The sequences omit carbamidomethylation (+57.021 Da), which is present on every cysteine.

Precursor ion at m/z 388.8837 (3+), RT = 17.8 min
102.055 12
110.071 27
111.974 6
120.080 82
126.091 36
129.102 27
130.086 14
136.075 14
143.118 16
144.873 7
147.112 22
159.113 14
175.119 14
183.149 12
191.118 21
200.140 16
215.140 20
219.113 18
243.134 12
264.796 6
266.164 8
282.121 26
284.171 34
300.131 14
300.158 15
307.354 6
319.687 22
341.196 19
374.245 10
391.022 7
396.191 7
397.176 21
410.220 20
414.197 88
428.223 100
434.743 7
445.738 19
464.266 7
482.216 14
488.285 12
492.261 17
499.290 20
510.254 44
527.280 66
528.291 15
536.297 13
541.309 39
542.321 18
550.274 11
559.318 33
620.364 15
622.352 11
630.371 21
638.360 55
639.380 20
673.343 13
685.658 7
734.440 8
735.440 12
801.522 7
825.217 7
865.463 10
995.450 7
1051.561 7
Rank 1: (+42.01)-KENLPISGHK
Match confidence: very high, 99%
Could also be: nothing close
PTMs: acetylation on the N-terminus
Calculated mass: 1163.6299 Da
Error: -0.5 ppm
Intensity explained: 51%
Protein match: Filaggrin (FLG, P20930)
Location: 91-100
Stretches of unproven order: K1-E2
Marked peaks: 428.223 -> y4; 414.197 -> b3; 527.280 -> b4; 638.360 -> y6; 510.254 -> b4-NH3; 541.309 -> y5; 284.171 -> y2; 129.102 -> y1-H2O; 110.071 -> immonium H; 282.121 -> SGH internal; 319.687 -> y6^2+; 147.112 -> y1; 397.176 -> b3-NH3; 499.290 -> a4; 341.196 -> y3; 143.118 -> a1; 300.158 -> b2; 130.086 -> y1-NH3; 102.055 -> immonium E; 396.191 -> b3-H2O

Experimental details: Species of origin: Homo sapiens. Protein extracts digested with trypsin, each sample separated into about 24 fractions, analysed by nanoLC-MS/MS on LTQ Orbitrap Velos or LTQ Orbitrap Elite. Enzyme used for proteolysis: trypsin. Fragmented by HCD.